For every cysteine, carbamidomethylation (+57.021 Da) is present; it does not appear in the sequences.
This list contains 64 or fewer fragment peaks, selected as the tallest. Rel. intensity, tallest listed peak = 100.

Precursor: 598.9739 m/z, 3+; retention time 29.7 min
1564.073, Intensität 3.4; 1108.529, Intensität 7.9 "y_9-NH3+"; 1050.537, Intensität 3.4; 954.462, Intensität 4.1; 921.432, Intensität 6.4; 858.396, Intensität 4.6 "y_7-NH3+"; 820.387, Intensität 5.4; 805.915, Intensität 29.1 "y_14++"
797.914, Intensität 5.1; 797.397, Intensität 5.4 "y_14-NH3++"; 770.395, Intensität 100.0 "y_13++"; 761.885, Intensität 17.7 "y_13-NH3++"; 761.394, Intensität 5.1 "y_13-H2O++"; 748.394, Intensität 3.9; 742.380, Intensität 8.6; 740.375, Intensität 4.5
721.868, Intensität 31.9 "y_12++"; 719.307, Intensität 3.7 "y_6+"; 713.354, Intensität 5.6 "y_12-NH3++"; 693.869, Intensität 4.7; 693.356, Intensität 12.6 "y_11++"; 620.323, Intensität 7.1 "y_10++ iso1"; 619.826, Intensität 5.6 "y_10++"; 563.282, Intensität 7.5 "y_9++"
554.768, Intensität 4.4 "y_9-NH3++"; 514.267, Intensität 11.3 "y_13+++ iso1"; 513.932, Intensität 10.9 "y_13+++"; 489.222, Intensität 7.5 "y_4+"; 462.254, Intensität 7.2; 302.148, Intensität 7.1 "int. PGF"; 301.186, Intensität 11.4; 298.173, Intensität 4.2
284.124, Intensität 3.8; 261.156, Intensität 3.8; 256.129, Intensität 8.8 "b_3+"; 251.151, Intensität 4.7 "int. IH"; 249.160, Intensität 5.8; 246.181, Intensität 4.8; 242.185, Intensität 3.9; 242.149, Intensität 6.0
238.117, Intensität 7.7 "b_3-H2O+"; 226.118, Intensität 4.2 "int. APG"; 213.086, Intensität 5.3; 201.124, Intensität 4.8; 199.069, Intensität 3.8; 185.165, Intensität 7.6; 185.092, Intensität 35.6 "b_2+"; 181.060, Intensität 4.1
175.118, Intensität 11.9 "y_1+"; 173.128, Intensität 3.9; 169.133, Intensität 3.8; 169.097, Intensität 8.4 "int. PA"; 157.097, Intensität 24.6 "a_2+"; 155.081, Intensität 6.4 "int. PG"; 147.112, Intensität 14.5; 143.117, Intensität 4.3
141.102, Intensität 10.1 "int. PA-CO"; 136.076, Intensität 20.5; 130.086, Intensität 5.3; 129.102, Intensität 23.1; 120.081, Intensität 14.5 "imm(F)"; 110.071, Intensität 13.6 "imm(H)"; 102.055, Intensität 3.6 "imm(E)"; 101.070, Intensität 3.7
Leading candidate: SPAPGFIHLRTECGPR
Confidence: 0.99
PTMs: only the fixed ones
Formula: C78H123N25O22S
Calculated mass: 1793.8995 Da
Bonds covered: 9 of 15
Precursor neutral mass: 1793.900 Da
Residues the ladder does not order: S1-P2, H8-R10, T11-E12, C13-P15

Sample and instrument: Experimental condition: run type: standard. Precursor fragmentation: HCD. The sample consists of synthetic peptides.